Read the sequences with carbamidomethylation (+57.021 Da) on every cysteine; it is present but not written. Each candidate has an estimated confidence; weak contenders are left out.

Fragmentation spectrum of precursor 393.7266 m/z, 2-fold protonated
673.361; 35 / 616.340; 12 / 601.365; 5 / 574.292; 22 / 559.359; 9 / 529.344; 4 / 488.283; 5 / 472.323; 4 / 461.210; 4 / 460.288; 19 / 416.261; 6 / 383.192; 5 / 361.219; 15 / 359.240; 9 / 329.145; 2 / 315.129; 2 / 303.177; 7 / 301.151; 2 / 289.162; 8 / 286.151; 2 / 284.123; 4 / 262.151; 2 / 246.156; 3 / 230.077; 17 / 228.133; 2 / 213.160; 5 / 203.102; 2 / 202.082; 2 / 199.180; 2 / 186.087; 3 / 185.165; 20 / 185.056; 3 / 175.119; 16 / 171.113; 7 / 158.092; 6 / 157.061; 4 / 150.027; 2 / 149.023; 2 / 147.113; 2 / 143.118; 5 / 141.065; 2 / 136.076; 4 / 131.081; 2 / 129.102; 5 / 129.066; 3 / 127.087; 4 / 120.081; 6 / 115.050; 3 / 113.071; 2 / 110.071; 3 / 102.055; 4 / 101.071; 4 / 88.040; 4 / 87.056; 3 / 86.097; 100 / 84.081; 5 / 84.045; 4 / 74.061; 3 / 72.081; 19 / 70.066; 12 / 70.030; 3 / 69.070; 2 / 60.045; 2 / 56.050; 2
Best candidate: LGGAEIAR - very likely, 90%
Modifications: none
Theoretical neutral mass: 785.4396 Da
Mass error: -1.1 ppm
Explained intensity: 47%
Bonds covered: 7 of 7
Residues the ladder does not order: none
Peaks accounted for: 86.10 Imm-L/I; 673.36 y7+; 175.12 y1+; 616.34 y6+; 359.24 y3+; 171.11 b2+; 158.09 y1-NH3+; 488.28 y4+; 143.12 a2+; 84.05 Imm-E-H2O; 102.06 Imm-E; 101.07 internal GA-CO; 246.16 y2+; 186.09 internal GGA; 129.07 internal GA; 87.06 internal GG-CO; 115.05 internal GG; 228.13 b3+; 315.13 internal GGAE

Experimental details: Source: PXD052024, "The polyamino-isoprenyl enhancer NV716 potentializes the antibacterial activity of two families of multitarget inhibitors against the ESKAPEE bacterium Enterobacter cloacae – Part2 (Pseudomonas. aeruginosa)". Material from Pseudomonas aeruginosa BWHPSA046 was analysed. Experimental condition: strain: PAO1; material: total cell lysate; extract: streptavidin enrichment of desthiobiotin-clicked proteins. The peptides result from digestion with trypsin. Measurements were performed with Q Exactive Plus as the instrument. The software merged each recognised isotope cluster into one peak at charge 1.